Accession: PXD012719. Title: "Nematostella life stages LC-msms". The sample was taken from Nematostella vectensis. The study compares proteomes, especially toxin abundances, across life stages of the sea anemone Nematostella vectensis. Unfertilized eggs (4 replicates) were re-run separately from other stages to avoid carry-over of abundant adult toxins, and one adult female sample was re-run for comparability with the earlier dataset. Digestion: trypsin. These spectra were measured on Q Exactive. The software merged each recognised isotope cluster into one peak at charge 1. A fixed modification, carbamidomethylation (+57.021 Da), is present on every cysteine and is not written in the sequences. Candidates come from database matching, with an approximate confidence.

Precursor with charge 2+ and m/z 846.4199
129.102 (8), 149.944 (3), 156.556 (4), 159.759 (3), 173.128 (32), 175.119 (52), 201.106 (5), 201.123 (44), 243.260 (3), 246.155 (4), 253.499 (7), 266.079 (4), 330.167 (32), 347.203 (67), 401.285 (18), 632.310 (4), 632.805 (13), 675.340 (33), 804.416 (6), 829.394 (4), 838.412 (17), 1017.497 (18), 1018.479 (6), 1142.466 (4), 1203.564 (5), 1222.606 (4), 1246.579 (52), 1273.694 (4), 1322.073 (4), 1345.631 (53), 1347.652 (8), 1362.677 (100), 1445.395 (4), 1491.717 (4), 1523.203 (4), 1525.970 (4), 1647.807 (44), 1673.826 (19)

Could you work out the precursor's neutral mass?
From (m/z − 1.00728) × 2 we get 1690.825 Da.

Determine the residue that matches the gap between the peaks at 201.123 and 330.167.
The separation is 129.044, consistent with glutamate (E) at residue mass 129.043.

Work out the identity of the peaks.
173.128 [a2+]; 175.119 [y1+]; 201.123 [b2+]; 246.155 [y2+]; 330.167 [b3+]; 347.203 [y3+]; 632.310 [y11++]; 675.340 [y6+]; 1017.497 [b9+]; 1246.579 [y11-NH3+]; 1345.631 [b12+]; 1362.677 [y12+]; 1491.717 [y13+]

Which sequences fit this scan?
TVEVPYRGDVNDTAR, probability 0.99

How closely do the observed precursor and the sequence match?
Since the calculated m/z is 846.4210, the error works out to -1.3 ppm.

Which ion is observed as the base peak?
m/z: 1362.677 | Ion: y12+ | Description: the last 12 residues (VPYRGDVNDTAR), charge 1+

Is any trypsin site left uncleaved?
The enzyme failed to cut after R7, giving a count of 1.